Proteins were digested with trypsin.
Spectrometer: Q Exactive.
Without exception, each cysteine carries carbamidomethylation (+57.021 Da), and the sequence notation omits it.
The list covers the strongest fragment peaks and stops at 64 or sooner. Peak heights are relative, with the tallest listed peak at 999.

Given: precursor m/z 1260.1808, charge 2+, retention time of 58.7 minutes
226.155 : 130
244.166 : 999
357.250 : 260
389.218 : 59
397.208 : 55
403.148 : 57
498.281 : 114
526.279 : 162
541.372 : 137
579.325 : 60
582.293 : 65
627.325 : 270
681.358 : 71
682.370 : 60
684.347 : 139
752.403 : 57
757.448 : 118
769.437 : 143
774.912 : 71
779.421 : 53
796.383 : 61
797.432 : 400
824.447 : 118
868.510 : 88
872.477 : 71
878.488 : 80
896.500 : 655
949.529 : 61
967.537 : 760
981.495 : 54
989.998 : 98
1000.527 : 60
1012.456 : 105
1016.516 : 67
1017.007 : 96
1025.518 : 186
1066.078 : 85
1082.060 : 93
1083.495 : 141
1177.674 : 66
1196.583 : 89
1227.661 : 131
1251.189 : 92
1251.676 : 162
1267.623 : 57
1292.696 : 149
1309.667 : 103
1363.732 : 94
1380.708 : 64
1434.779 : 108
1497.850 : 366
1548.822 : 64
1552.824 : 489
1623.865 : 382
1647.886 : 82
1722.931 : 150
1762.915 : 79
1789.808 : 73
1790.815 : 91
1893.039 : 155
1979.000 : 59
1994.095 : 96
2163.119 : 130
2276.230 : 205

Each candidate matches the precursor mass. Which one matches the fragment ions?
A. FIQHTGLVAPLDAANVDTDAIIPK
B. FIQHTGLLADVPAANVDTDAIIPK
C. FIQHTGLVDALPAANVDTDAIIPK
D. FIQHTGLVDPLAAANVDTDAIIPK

FIQHTGLVAPLDAANVDTDAIIPK (A). Totals of matched b and y ions: 34 for A, 30 for B, 32 for C and 32 for D.

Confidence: very high, 99%
Explained peaks: 244.17 -> y2, 357.25 -> y3, 541.37 -> y5, 757.45 -> y7, 872.48 -> y8, 1227.66 -> y12, 1552.82 -> y15, 1623.87 -> y16, 1722.93 -> y17, 1893.04 -> y19, 1994.10 -> y20, 1066.08 -> y21 2+, 389.22 -> b3, 526.28 -> b4, 627.33 -> b5, 684.35 -> b6, 797.43 -> b7, 896.50 -> b8, 967.54 -> b9, 1177.67 -> b11, 1292.70 -> b12, 1363.73 -> b13, 682.37 -> b13 2+, 1434.78 -> b14, 1548.82 -> b15, 774.91 -> b15 2+, 1647.89 -> b16, 824.45 -> b16 2+, 1762.92 -> b17, 1979.00 -> b19, 990.00 -> b19 2+, 1025.52 -> b20 2+, 2163.12 -> b21, 1082.06 -> b21 2+, 226.16 -> y2-H2O, 779.42 -> b7-H2O, 878.49 -> b8-H2O, 949.53 -> b9-H2O, 1016.52 -> b20-H2O 2+, 1017.01 -> b20-NH3 2+, 498.28 -> a4, 769.44 -> a7, 868.51 -> a8, 1251.68 -> precursor-NH3 2+, 397.21 -> internal-APLD, 403.15 -> internal-DTDA, 582.29 -> internal-PLDAAN